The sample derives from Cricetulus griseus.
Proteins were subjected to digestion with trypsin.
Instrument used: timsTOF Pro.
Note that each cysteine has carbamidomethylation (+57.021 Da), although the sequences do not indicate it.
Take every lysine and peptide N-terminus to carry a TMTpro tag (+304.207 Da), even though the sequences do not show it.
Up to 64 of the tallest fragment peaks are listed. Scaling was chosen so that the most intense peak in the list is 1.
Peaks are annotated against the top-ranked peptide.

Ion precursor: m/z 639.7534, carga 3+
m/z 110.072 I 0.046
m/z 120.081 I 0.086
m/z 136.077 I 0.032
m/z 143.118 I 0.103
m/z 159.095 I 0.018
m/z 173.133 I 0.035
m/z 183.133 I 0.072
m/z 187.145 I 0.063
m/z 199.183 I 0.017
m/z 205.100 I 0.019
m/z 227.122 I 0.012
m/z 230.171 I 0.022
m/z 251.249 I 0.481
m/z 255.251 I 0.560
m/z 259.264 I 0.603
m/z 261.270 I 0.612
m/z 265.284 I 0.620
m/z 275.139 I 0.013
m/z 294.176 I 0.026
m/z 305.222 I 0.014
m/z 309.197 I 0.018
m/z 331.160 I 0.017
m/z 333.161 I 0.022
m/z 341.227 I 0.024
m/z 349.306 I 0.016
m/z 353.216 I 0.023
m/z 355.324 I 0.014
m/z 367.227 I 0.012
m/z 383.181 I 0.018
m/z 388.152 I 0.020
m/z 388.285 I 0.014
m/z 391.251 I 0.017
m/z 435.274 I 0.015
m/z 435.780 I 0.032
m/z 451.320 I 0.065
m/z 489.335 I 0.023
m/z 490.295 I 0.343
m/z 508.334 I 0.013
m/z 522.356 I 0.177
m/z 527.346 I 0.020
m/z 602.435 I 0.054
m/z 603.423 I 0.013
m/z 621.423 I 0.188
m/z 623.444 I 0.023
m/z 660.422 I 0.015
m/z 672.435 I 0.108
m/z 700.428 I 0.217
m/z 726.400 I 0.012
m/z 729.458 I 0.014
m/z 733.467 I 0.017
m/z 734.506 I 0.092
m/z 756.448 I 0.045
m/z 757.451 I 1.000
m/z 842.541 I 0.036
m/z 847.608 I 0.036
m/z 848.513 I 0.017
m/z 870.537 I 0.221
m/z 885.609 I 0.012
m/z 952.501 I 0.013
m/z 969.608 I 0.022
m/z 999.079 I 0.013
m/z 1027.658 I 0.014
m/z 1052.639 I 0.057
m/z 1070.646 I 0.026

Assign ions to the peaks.
* 451.320 = y1
* 490.295 = b3
* 522.356 = y2
* 621.423 = y3
* 672.435 = a5
* 700.428 = b5
* 729.458 = a6
* 734.506 = y4
* 757.451 = b6
* 842.541 = a7
* 870.537 = b7
* 969.608 = b8
* 1052.639 = b9-H2O
* 1070.646 = b9

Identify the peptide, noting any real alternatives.
GAGPIGIVTLLVAK
Probability correct: 99%

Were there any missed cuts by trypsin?
No.

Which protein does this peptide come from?
Sorbitol dehydrogenase (Sord, G3H0S4), residues 180 to 193.

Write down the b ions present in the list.
b3, b5, b6, b7, b8 and b9.